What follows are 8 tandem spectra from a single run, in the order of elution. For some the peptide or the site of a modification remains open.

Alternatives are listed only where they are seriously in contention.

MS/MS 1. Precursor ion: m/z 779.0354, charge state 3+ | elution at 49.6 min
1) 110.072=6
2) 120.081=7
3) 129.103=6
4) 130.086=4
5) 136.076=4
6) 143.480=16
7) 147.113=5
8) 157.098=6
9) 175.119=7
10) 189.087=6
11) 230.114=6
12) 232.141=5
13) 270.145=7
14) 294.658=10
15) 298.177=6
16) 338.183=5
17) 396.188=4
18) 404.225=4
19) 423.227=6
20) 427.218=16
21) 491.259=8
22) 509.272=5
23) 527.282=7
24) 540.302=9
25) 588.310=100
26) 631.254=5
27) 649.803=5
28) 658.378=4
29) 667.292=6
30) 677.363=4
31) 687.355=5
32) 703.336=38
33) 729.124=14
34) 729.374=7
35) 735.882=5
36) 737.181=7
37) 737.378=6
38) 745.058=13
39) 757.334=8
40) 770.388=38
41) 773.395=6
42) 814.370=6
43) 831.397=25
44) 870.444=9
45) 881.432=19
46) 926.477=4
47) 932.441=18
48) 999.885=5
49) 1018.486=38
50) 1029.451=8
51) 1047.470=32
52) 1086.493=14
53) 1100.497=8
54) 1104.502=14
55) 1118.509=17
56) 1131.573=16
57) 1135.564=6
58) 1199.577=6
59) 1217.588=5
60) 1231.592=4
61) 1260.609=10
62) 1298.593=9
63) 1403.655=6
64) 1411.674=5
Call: STVGSILDDSELADTQDPSTNR(me) - 60%; alternatively anything else - 40%
Precursor neutral mass: 2334.084 Da
Assignments:
1) 110.072=6 "n/a"
2) 120.081=7 "n/a"
3) 129.103=6 "internal VG-CO"
4) 130.086=4 "n/a"
5) 136.076=4 "n/a"
6) 143.480=16 "n/a"
7) 147.113=5 "n/a"
8) 157.098=6 "internal VG"
9) 175.119=7 "n/a"
10) 189.087=6 "b2+"
11) 230.114=6 "internal TQ"
12) 232.141=5 "n/a"
13) 270.145=7 "b3-H2O+"
14) 294.658=10 "y5++"
15) 298.177=6 "n/a"
16) 338.183=5 "n/a"
17) 396.188=4 "n/a"
18) 404.225=4 "y3+"
19) 423.227=6 "n/a"
20) 427.218=16 "n/a"
21) 491.259=8 "y4+"
22) 509.272=5 "n/a"
23) 527.282=7 "b6-H2O+"
24) 540.302=9 "n/a"
25) 588.310=100 "y5+"
26) 631.254=5 "n/a"
27) 649.803=5 "n/a"
28) 658.378=4 "b7+"
29) 667.292=6 "n/a"
30) 677.363=4 "n/a"
31) 687.355=5 "n/a"
32) 703.336=38 "y6+"
33) 729.124=14 "n/a"
34) 729.374=7 "n/a"
35) 735.882=5 "n/a"
36) 737.181=7 "n/a"
37) 737.378=6 "n/a"
38) 745.058=13 "n/a"
39) 757.334=8 "n/a"
40) 770.388=38 "n/a"
41) 773.395=6 "n/a"
42) 814.370=6 "y7-NH3+"
43) 831.397=25 "y7+"
44) 870.444=9 "n/a"
45) 881.432=19 "n/a"
46) 926.477=4 "n/a"
47) 932.441=18 "y8+"
48) 999.885=5 "n/a"
49) 1018.486=38 "n/a"
50) 1029.451=8 "y9-H2O+"
51) 1047.470=32 "y9+"
52) 1086.493=14 "b11-H2O+"
53) 1100.497=8 "y10-H2O+"
54) 1104.502=14 "b11+"
55) 1118.509=17 "y10+"
56) 1131.573=16 "n/a"
57) 1135.564=6 "n/a"
58) 1199.577=6 "b12-H2O+"
59) 1217.588=5 "b12+"
60) 1231.592=4 "y11+"
61) 1260.609=10 "n/a"
62) 1298.593=9 "n/a"
63) 1403.655=6 "b14+"
64) 1411.674=5 "n/a"

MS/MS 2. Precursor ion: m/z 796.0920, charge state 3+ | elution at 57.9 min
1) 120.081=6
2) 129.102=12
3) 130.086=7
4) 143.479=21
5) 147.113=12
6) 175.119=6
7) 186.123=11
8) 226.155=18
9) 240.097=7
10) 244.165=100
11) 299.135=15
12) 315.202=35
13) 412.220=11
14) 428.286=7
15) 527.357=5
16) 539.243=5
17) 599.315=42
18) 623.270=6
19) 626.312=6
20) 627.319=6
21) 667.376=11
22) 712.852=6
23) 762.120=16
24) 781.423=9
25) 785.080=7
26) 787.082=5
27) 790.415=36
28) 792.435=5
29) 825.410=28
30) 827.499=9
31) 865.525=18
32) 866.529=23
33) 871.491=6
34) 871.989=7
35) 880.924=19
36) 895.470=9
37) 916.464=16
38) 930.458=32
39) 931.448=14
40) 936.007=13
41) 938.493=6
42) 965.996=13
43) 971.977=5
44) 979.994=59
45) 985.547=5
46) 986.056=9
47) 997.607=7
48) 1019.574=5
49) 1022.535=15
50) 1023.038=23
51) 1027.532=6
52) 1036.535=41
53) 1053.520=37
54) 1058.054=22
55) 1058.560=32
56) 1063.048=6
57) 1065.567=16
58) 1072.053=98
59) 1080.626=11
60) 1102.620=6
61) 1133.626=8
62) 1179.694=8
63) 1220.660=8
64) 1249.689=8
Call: no confident match
Precursor neutral mass: 2385.254 Da

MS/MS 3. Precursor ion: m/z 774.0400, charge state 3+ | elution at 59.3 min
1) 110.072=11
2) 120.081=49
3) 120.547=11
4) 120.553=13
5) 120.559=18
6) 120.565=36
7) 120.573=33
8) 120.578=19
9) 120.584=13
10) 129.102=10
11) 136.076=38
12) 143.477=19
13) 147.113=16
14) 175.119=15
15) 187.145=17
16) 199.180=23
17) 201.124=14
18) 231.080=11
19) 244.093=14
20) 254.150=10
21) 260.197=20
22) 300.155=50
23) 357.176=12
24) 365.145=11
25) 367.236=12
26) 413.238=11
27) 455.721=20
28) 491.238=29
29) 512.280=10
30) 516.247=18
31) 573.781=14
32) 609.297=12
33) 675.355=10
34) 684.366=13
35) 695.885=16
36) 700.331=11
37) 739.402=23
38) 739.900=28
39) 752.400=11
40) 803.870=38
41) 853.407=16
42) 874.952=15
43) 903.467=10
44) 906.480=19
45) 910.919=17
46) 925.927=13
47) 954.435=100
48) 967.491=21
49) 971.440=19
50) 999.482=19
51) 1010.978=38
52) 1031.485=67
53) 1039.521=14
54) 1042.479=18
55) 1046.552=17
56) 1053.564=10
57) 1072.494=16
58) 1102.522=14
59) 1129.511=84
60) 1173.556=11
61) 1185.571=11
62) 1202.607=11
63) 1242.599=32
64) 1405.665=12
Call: ADLLSDVSNYISAD(cam)DTAHDLK - 35%; alternatively ADLLSDVSNYISADD(cam)TAHDLK - 35%; alternatively anything else - 30%
These differ only in where the modification sits.
Precursor neutral mass: 2319.098 Da
Assignments (best match):
1) 110.072=11 "imm(H)"
2) 120.081=49 "n/a"
3) 120.547=11 "n/a"
4) 120.553=13 "n/a"
5) 120.559=18 "n/a"
6) 120.565=36 "n/a"
7) 120.573=33 "n/a"
8) 120.578=19 "n/a"
9) 120.584=13 "n/a"
10) 129.102=10 "y1-H2O+"
11) 136.076=38 "imm(Y)"
12) 143.477=19 "n/a"
13) 147.113=16 "y1+"
14) 175.119=15 "n/a"
15) 187.145=17 "n/a"
16) 199.180=23 "n/a"
17) 201.124=14 "internal LS"
18) 231.080=11 "n/a"
19) 244.093=14 "internal AD(cam)"
20) 254.150=10 "n/a"
21) 260.197=20 "y2+"
22) 300.155=50 "b3+"
23) 357.176=12 "n/a"
24) 365.145=11 "internal SNY"
25) 367.236=12 "n/a"
26) 413.238=11 "b4+"
27) 455.721=20 "n/a"
28) 491.238=29 "n/a"
29) 512.280=10 "y4+"
30) 516.247=18 "n/a"
31) 573.781=14 "n/a"
32) 609.297=12 "n/a"
33) 675.355=10 "n/a"
34) 684.366=13 "y6+"
35) 695.885=16 "n/a"
36) 700.331=11 "n/a"
37) 739.402=23 "n/a"
38) 739.900=28 "n/a"
39) 752.400=11 "n/a"
40) 803.870=38 "y14++"
41) 853.407=16 "y15++"
42) 874.952=15 "n/a"
43) 903.467=10 "n/a"
44) 906.480=19 "n/a"
45) 910.919=17 "y16++"
46) 925.927=13 "n/a"
47) 954.435=100 "y17++"
48) 967.491=21 "n/a"
49) 971.440=19 "y8+"
50) 999.482=19 "n/a"
51) 1010.978=38 "y18++"
52) 1031.485=67 "n/a"
53) 1039.521=14 "n/a"
54) 1042.479=18 "y9+"
55) 1046.552=17 "n/a"
56) 1053.564=10 "n/a"
57) 1072.494=16 "n/a"
58) 1102.522=14 "n/a"
59) 1129.511=84 "y10+"
60) 1173.556=11 "n/a"
61) 1185.571=11 "n/a"
62) 1202.607=11 "n/a"
63) 1242.599=32 "y11+"
64) 1405.665=12 "y12+"

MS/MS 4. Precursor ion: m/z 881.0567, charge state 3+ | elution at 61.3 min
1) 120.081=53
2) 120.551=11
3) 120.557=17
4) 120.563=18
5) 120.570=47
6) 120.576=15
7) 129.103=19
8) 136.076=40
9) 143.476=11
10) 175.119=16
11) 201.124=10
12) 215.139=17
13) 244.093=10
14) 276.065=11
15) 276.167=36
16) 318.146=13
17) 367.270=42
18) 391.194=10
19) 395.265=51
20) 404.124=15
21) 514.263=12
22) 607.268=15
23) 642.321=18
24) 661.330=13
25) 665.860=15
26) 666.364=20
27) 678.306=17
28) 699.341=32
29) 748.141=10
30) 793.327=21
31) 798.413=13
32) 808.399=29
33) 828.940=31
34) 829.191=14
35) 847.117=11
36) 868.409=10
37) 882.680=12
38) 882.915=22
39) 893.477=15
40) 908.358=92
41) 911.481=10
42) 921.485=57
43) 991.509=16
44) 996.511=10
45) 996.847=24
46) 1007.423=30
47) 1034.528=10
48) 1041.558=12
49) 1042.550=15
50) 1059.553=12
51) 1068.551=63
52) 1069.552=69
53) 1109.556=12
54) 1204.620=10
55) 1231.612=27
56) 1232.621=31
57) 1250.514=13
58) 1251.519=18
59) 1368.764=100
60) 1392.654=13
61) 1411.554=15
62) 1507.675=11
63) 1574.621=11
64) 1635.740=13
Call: (ac)-RISDFFLFYC(cam)DQVDDATDDTR - 65%; alternatively anything else - 35%
Precursor neutral mass: 2640.148 Da
Assignments:
1) 120.081=53 "imm(F)"
2) 120.551=11 "n/a"
3) 120.557=17 "n/a"
4) 120.563=18 "n/a"
5) 120.570=47 "n/a"
6) 120.576=15 "n/a"
7) 129.103=19 "n/a"
8) 136.076=40 "imm(Y)"
9) 143.476=11 "n/a"
10) 175.119=16 "y1+"
11) 201.124=10 "n/a"
12) 215.139=17 "n/a"
13) 244.093=10 "n/a"
14) 276.065=11 "n/a"
15) 276.167=36 "y2+"
16) 318.146=13 "n/a"
17) 367.270=42 "n/a"
18) 391.194=10 "y3+"
19) 395.265=51 "n/a"
20) 404.124=15 "internal C(cam)DQ"
21) 514.263=12 "b4+"
22) 607.268=15 "y5+"
23) 642.321=18 "n/a"
24) 661.330=13 "b5+"
25) 665.860=15 "n/a"
26) 666.364=20 "n/a"
27) 678.306=17 "y6+"
28) 699.341=32 "n/a"
29) 748.141=10 "n/a"
30) 793.327=21 "y7+"
31) 798.413=13 "n/a"
32) 808.399=29 "b6+"
33) 828.940=31 "n/a"
34) 829.191=14 "n/a"
35) 847.117=11 "n/a"
36) 868.409=10 "n/a"
37) 882.680=12 "n/a"
38) 882.915=22 "n/a"
39) 893.477=15 "n/a"
40) 908.358=92 "y8+"
41) 911.481=10 "n/a"
42) 921.485=57 "b7+"
43) 991.509=16 "n/a"
44) 996.511=10 "n/a"
45) 996.847=24 "n/a"
46) 1007.423=30 "y9+"
47) 1034.528=10 "n/a"
48) 1041.558=12 "n/a"
49) 1042.550=15 "n/a"
50) 1059.553=12 "n/a"
51) 1068.551=63 "b8+"
52) 1069.552=69 "b8+ 13C"
53) 1109.556=12 "n/a"
54) 1204.620=10 "n/a"
55) 1231.612=27 "b9+"
56) 1232.621=31 "b9+ 13C"
57) 1250.514=13 "y11+"
58) 1251.519=18 "y11+ 13C"
59) 1368.764=100 "n/a"
60) 1392.654=13 "n/a"
61) 1411.554=15 "n/a"
62) 1507.675=11 "n/a"
63) 1574.621=11 "n/a"
64) 1635.740=13 "n/a"

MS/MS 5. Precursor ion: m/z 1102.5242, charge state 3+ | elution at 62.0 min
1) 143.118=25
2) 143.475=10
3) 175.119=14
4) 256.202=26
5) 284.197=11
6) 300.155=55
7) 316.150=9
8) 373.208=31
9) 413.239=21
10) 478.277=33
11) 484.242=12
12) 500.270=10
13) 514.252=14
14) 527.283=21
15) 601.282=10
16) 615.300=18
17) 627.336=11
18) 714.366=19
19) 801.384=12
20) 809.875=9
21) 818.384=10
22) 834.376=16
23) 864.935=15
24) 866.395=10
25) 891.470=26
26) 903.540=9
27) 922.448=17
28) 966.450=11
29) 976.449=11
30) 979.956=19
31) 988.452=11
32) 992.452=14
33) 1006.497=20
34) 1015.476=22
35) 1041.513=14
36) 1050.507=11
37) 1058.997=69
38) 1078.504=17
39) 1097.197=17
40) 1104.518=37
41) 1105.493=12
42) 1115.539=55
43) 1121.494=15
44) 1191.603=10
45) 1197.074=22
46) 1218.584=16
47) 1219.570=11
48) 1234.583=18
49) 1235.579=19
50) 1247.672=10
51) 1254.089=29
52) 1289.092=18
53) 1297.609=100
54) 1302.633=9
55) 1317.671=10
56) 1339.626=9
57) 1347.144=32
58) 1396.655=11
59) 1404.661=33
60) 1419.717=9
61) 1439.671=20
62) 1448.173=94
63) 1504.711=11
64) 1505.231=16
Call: (cam)-IIDDLENKTMADNAELDIIESAWM(ox)QPEK - 35%; alternatively anything else - 65%
Precursor neutral mass: 3304.551 Da
Assignments:
1) 143.118=25 "a1+"
2) 143.475=10 "n/a"
3) 175.119=14 "n/a"
4) 256.202=26 "a2+"
5) 284.197=11 "b2+"
6) 300.155=55 "n/a"
7) 316.150=9 "n/a"
8) 373.208=31 "y3+"
9) 413.239=21 "n/a"
10) 478.277=33 "n/a"
11) 484.242=12 "y4-NH3+"
12) 500.270=10 "n/a"
13) 514.252=14 "b4+"
14) 527.283=21 "n/a"
15) 601.282=10 "n/a"
16) 615.300=18 "n/a"
17) 627.336=11 "b5+"
18) 714.366=19 "n/a"
19) 801.384=12 "b14++"
20) 809.875=9 "n/a"
21) 818.384=10 "n/a"
22) 834.376=16 "y6+"
23) 864.935=15 "n/a"
24) 866.395=10 "n/a"
25) 891.470=26 "n/a"
26) 903.540=9 "n/a"
27) 922.448=17 "b16++"
28) 966.450=11 "n/a"
29) 976.449=11 "n/a"
30) 979.956=19 "b17++"
31) 988.452=11 "n/a"
32) 992.452=14 "y8+"
33) 1006.497=20 "n/a"
34) 1015.476=22 "n/a"
35) 1041.513=14 "n/a"
36) 1050.507=11 "n/a"
37) 1058.997=69 "n/a"
38) 1078.504=17 "n/a"
39) 1097.197=17 "n/a"
40) 1104.518=37 "n/a"
41) 1105.493=12 "n/a"
42) 1115.539=55 "n/a"
43) 1121.494=15 "y9+"
44) 1191.603=10 "n/a"
45) 1197.074=22 "n/a"
46) 1218.584=16 "y21++"
47) 1219.570=11 "n/a"
48) 1234.583=18 "y10+"
49) 1235.579=19 "y10+ 13C"
50) 1247.672=10 "n/a"
51) 1254.089=29 "n/a"
52) 1289.092=18 "n/a"
53) 1297.609=100 "n/a"
54) 1302.633=9 "n/a"
55) 1317.671=10 "n/a"
56) 1339.626=9 "n/a"
57) 1347.144=32 "n/a"
58) 1396.655=11 "y24++"
59) 1404.661=33 "n/a"
60) 1419.717=9 "n/a"
61) 1439.671=20 "n/a"
62) 1448.173=94 "n/a"
63) 1504.711=11 "n/a"
64) 1505.231=16 "n/a"

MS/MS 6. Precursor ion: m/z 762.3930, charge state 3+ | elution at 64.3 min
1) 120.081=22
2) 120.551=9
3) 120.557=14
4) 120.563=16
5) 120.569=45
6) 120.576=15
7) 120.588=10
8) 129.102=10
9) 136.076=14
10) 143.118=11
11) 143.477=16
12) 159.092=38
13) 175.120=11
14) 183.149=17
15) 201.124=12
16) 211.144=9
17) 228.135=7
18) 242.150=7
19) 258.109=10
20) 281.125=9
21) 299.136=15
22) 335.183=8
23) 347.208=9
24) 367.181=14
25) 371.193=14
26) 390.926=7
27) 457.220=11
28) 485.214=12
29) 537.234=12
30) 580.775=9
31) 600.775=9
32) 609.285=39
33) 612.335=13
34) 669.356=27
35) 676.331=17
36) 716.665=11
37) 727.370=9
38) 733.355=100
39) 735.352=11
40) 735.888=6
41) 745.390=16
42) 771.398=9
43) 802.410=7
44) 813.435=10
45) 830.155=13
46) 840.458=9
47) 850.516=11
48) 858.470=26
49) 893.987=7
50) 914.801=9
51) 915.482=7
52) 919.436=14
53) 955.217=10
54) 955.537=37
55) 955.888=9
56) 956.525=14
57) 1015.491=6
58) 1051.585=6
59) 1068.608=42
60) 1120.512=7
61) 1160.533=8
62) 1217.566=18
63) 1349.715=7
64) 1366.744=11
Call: unknown
Precursor neutral mass: 2284.157 Da

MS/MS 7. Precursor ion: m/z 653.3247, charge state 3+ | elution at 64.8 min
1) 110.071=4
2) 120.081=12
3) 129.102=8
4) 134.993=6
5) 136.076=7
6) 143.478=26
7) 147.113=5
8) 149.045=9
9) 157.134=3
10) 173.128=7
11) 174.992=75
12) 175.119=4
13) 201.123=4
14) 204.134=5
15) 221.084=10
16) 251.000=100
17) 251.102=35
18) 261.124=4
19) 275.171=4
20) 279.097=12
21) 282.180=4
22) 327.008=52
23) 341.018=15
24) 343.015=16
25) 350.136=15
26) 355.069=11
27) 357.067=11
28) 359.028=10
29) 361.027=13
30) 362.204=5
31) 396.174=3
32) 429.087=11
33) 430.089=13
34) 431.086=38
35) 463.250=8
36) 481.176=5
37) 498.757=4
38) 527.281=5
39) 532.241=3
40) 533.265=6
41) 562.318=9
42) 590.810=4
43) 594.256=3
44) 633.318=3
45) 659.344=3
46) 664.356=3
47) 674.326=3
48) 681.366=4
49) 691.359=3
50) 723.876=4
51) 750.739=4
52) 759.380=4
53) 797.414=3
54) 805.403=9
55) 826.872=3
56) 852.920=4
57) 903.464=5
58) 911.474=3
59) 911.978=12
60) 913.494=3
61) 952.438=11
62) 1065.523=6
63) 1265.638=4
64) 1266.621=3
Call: no peptide assigned
Precursor neutral mass: 1956.952 Da

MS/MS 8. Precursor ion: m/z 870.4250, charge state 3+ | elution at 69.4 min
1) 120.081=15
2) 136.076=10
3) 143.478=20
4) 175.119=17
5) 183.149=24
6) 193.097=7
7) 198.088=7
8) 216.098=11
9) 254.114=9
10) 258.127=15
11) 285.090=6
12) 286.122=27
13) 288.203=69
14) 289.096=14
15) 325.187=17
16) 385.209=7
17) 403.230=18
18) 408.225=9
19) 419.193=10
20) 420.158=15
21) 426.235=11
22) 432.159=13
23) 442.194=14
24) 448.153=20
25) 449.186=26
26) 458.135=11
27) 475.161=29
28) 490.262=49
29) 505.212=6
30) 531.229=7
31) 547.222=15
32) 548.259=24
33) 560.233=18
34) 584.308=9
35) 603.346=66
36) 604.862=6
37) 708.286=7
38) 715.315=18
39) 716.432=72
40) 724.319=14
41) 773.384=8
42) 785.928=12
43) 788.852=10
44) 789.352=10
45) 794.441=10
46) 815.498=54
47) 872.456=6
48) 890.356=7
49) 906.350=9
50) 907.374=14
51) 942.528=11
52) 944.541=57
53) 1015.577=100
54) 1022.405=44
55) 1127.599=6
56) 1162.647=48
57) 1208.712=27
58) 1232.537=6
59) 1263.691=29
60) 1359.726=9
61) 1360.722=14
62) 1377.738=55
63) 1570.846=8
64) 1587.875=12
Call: (+26)-QMYVC(cam)QADPINTFAEVLISDLR - 75%; alternatively anything else - 25%
Precursor neutral mass: 2608.253 Da
Assignments:
1) 120.081=15 "imm(F)"
2) 136.076=10 "imm(Y)"
3) 143.478=20 "n/a"
4) 175.119=17 "y1+"
5) 183.149=24 "n/a"
6) 193.097=7 "n/a"
7) 198.088=7 "internal NT-H2O"
8) 216.098=11 "internal NT"
9) 254.114=9 "n/a"
10) 258.127=15 "a2+"
11) 285.090=6 "n/a"
12) 286.122=27 "b2+"
13) 288.203=69 "y2+"
14) 289.096=14 "internal C(cam)Q"
15) 325.187=17 "internal PIN"
16) 385.209=7 "n/a"
17) 403.230=18 "y3+"
18) 408.225=9 "n/a"
19) 419.193=10 "n/a"
20) 420.158=15 "n/a"
21) 426.235=11 "internal PINT"
22) 432.159=13 "b3-NH3+"
23) 442.194=14 "n/a"
24) 448.153=20 "n/a"
25) 449.186=26 "b3+"
26) 458.135=11 "n/a"
27) 475.161=29 "internal C(cam)QAD"
28) 490.262=49 "y4+"
29) 505.212=6 "n/a"
30) 531.229=7 "b4-NH3+"
31) 547.222=15 "n/a"
32) 548.259=24 "b4+"
33) 560.233=18 "n/a"
34) 584.308=9 "n/a"
35) 603.346=66 "y5+"
36) 604.862=6 "n/a"
37) 708.286=7 "b5+"
38) 715.315=18 "n/a"
39) 716.432=72 "y6+"
40) 724.319=14 "n/a"
41) 773.384=8 "n/a"
42) 785.928=12 "y14-NH3++"
43) 788.852=10 "n/a"
44) 789.352=10 "n/a"
45) 794.441=10 "y14++"
46) 815.498=54 "y7+"
47) 872.456=6 "n/a"
48) 890.356=7 "b7-NH3+"
49) 906.350=9 "n/a"
50) 907.374=14 "b7+"
51) 942.528=11 "n/a"
52) 944.541=57 "y8+"
53) 1015.577=100 "y9+"
54) 1022.405=44 "b8+"
55) 1127.599=6 "n/a"
56) 1162.647=48 "y10+"
57) 1208.712=27 "n/a"
58) 1232.537=6 "b10+"
59) 1263.691=29 "y11+"
60) 1359.726=9 "y12-H2O+"
61) 1360.722=14 "y12-NH3+"
62) 1377.738=55 "y12+"
63) 1570.846=8 "y14-NH3+"
64) 1587.875=12 "y14+"

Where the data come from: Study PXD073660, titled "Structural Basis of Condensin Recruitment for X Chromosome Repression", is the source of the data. The sample is from Caenorhabditis elegans. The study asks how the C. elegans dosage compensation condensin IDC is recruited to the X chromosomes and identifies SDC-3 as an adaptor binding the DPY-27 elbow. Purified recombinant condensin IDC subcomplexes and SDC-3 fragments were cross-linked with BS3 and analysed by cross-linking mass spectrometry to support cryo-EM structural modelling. Experimental condition: treatment: BS3 cross-linking; dose: 0.5 mM BS3; extract: in-gel trypsin digest of cross-linked bands. The proteins underwent trypsin digestion. The instrument in this experiment was Orbitrap Ascend.